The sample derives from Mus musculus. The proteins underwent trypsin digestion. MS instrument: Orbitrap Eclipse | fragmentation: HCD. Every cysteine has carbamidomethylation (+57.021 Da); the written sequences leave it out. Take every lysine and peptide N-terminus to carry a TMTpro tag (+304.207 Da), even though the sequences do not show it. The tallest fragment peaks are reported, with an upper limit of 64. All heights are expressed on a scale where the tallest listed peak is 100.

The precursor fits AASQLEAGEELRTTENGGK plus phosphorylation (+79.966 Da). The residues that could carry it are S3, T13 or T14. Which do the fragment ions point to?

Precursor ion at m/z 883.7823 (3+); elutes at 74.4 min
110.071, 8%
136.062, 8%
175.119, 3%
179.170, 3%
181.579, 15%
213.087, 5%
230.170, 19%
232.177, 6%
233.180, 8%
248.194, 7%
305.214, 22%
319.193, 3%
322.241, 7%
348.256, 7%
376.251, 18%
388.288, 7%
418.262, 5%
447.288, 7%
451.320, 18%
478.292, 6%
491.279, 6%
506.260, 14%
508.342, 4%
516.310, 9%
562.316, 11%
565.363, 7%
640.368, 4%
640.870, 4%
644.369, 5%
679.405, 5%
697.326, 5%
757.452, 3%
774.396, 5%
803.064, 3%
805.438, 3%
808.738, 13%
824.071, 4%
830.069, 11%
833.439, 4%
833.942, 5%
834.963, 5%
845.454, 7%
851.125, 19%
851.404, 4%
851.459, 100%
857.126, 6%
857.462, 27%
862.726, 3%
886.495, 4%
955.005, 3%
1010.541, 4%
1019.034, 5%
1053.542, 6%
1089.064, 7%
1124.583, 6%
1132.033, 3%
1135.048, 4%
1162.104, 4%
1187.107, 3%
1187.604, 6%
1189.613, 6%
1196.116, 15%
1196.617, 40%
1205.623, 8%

Position of the modification: S3. Written out: AAS(ph)QLEAGEELRTTENGGK. y9++ at 640.368, y13++ at 833.439 and y7 at 1010.541: consistent with S3, not with T13. y9++ at 640.368, y13++ at 833.439 and y7 at 1010.541 can be explained by S3 but not by T14.

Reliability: secure, 99%
What each peak is: 451.320: y1; 508.342: y2; 565.363: y3; 679.405: y4; 1010.541: y7; 640.368: y9++; 833.439: y13++; 376.251: b1; 447.288: b2; 516.310: b3-H3PO4; 644.369: b4-H3PO4; 757.452: b5-H3PO4; 886.495: b6-H3PO4; 348.256: a1; 851.125: p-H3PO4+++; 305.214: tag ion; 640.870: y9++ 13C; 833.942: y13++ 13C